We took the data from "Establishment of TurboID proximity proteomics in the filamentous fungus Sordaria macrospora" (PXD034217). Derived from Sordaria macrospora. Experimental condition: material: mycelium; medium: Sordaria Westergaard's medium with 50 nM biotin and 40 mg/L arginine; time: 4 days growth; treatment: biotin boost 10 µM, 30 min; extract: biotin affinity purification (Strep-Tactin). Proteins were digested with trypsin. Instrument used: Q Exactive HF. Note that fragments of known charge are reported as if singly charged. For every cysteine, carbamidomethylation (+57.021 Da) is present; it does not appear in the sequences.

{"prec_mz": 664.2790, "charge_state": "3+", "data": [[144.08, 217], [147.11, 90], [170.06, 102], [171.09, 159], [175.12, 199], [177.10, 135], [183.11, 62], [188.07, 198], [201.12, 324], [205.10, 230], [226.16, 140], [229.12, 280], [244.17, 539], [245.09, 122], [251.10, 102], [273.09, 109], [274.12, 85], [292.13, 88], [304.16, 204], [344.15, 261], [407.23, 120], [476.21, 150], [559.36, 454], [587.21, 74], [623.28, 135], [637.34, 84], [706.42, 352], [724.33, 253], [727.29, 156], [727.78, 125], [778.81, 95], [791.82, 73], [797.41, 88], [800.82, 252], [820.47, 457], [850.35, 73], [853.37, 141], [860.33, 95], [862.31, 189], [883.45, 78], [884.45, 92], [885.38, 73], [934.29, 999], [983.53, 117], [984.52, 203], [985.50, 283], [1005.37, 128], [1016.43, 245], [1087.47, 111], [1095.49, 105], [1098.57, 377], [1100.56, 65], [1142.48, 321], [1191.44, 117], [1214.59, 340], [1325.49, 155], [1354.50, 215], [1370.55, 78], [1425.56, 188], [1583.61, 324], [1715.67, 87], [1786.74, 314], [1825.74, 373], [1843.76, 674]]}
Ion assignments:
147.11 y1 +K
244.17 y2 +P
407.23 y3 +Y
637.34 y5 +VM
1370.55 y11
800.82 y13 2+ +TE
850.35 y14 2+ +V
1786.74 y15 +S
1843.76 y16 +G
205.10 b2 +FG
292.13 b3 +S
934.29 b8
1191.44 b11 +VAS
1354.50 b12 +Y
226.16 y2-H2O
1583.61 y13-NH3
791.82 y13-H2O 2+
1825.74 y16-H2O
274.12 b3-H2O
177.10 a2
Ranked matches: {"FGSVTECDVASYVMYPK plus a calcium ion in place of two protons (+37.947 Da), site not determined": 0.90}
Source protein: Pyruvate carboxylase (SMACR_05967, A0A8S8ZUM7)
Location: 968-984
Species: Sordaria macrospora
Neutral mass: 1989.815 Da